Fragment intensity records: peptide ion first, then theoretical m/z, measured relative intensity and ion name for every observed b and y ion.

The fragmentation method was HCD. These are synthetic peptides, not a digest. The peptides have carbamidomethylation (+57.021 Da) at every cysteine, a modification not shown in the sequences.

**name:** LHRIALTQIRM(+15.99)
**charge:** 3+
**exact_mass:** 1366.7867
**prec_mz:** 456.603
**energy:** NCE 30
mz	intensity	Annotation
204.13	93	b3^2+
251.15	237	b2
260.67	175	b4^2+
282.15	41	y4^2+
296.19	906	b5^2+
322.15	62	y2
332.68	41	y5^2+
352.73	402	b6^2+
389.22	21	y6^2+
403.26	103	b7^2+
407.25	175	b3
520.34	82	b4
559.33	505	y9^2+
563.30	175	y4
591.37	628	b5
601.88	51	b10^2+
627.86	999	y10^2+
664.34	536	y5
704.46	319	b6
777.43	113	y6
805.50	21	b7
848.47	31	y7
961.55	21	y8
END

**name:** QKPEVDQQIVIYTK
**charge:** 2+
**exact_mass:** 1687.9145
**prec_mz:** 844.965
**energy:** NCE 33
mz	intensity	Annotation
147.11	379	y1
248.16	827	y2
257.16	69	b2
411.22	999	y3
413.21	17	b7^2+
477.24	52	b8^2+
524.31	551	y4
533.78	86	b9^2+
583.31	52	b10^2+
623.38	396	y5
716.89	534	y12^2+
736.46	190	y6
780.94	69	y13^2+
825.41	34	b7
864.52	121	y7
953.47	34	b8
992.58	190	y8
1066.55	34	b9
1107.60	310	y9
1165.62	34	b10
1206.67	224	y10
1335.72	86	y11
1432.77	930	y12
END

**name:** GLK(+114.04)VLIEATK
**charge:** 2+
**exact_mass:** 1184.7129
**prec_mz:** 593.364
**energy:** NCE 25
mz	intensity	Annotation
147.11	60	y1
171.11	50	b2
248.16	70	y2
319.20	90	y3
413.25	599	b3
448.24	210	y4
508.31	999	y8^2+
512.32	240	b4
561.32	240	y5
564.85	190	y9^2+
625.40	130	b5
674.41	480	y6
738.49	100	b6
773.48	769	y7
867.53	40	b7
938.57	30	b8
1015.61	170	y8
1039.61	40	b9
END

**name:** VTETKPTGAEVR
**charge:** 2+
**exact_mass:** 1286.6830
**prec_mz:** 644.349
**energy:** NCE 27
mz	intensity	Annotation
175.12	30	y1
201.12	70	b2
274.19	110	y2
365.20	50	y7^2+
429.25	70	y8^2+
431.21	120	b4
479.77	100	y9^2+
544.29	140	y10^2+
559.31	80	b5
594.81	210	y11^2+
729.39	999	y7
857.48	140	y8
958.53	90	y9
1014.51	110	b10
1087.57	80	y10
END

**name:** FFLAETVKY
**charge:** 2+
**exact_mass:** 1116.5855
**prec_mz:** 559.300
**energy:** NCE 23
mz	intensity	Annotation
182.08	120	y1
295.14	619	b2
310.18	110	y2
408.23	160	b3
409.24	40	y3
412.23	40	y7^2+
468.76	20	b8^2+
479.27	50	b4
485.77	30	y8^2+
510.29	60	y4
608.31	30	b5
639.33	140	y5
709.36	20	b6
710.37	440	y6
808.42	70	b7
823.46	999	y7
936.52	30	b8
970.52	110	y8
END

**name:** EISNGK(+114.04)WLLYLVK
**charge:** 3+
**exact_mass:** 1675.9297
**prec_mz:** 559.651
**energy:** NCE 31
mz	intensity	Annotation
147.11	260	y1
243.13	100	b2
246.18	240	y2
261.67	30	y4^2+
318.21	60	y5^2+
359.27	240	y3
374.75	40	y6^2+
467.79	60	y7^2+
501.23	160	b5
522.33	669	y4
588.86	40	y8^2+
617.37	120	y9^2+
635.41	999	y5
674.39	50	y10^2+
717.91	170	y11^2+
743.37	60	b6
748.50	689	y6
934.58	539	y7
END

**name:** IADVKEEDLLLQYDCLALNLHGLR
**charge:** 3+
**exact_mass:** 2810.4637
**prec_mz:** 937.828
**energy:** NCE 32
mz	intensity	Annotation
175.12	200	y1
185.13	170	b2
241.65	50	y4^2+
288.20	60	y2
300.16	539	b3
345.22	549	y3
355.21	40	y6^2+
399.22	130	b4
411.75	70	y7^2+
447.27	100	y8^2+
450.72	50	b8^2+
482.28	519	y4
503.81	50	y9^2+
507.26	110	b9^2+
527.32	60	b5
563.80	150	b10^2+
583.83	160	y10^2+
595.37	270	y5
620.35	60	b11^2+
641.34	60	y11^2+
656.36	150	b6
684.37	60	b12^2+
709.41	589	y6
722.87	110	y12^2+
785.40	120	b7
786.90	70	y13^2+
822.49	659	y7
843.44	150	y14^2+
893.53	999	y8
899.99	30	y15^2+
900.43	350	b8
956.53	40	y16^2+
995.50	90	b17^2+
1006.62	360	y9
1013.51	719	b9
1078.56	40	y18^2+
1126.60	699	b10
1143.08	70	y19^2+
1166.65	480	y10
1207.13	100	y20^2+
1239.68	310	b11
1256.67	30	y21^2+
1281.67	619	y11
1349.70	40	y23^2+
1367.74	100	b12
1444.74	599	y12
1572.80	220	y13
1645.83	40	b14
1685.88	60	y14
END

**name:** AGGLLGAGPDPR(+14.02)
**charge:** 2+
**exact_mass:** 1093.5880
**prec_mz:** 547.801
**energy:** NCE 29
mz	intensity	Annotation
186.09	70	b3
189.13	20	y1
286.19	999	y2
299.17	250	b4
398.72	20	y8^2+
412.26	80	b5
469.28	40	b6
498.27	40	y4
540.31	40	b7
555.29	190	y5
597.34	20	b8
626.33	110	y6
683.35	569	y7
796.43	230	y8
809.42	30	b10
END

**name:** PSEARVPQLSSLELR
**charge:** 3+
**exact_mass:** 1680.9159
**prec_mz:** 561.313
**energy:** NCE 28
mz	intensity	Annotation
175.12	30	y1
185.09	100	b2
271.14	10	b5^2+
288.20	100	y2
314.13	20	b3
320.67	40	b6^2+
352.70	20	y6^2+
369.20	20	b7^2+
417.25	40	y3
433.23	260	b8^2+
489.77	130	b9^2+
521.80	60	y9^2+
530.33	50	y4
533.29	60	b10^2+
541.27	20	b5
576.80	20	b11^2+
617.36	120	y5
640.34	60	b6
649.38	30	y11^2+
684.90	200	y12^2+
697.87	30	b13^2+
704.39	250	y6
749.42	430	y13^2+
792.94	999	y14^2+
817.48	90	y7
865.45	70	b8
945.54	20	y8
978.54	20	b9
1042.59	20	y9
END

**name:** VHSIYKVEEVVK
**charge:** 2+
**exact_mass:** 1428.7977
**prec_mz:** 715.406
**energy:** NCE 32
mz	intensity	Annotation
147.11	190	y1
237.13	999	b2
246.18	140	y2
324.17	220	b3
345.25	40	y3
437.25	60	b4
474.29	60	y4
543.28	90	b9^2+
592.82	120	b10^2+
597.34	90	y10^2+
600.31	60	b5
603.33	60	y5
665.87	360	y11^2+
702.40	110	y6
830.50	130	y7
956.52	30	b8
993.56	300	y8
1085.56	80	b9
1106.65	160	y9
1184.63	110	b10
1193.68	559	y10
1283.70	40	b11
END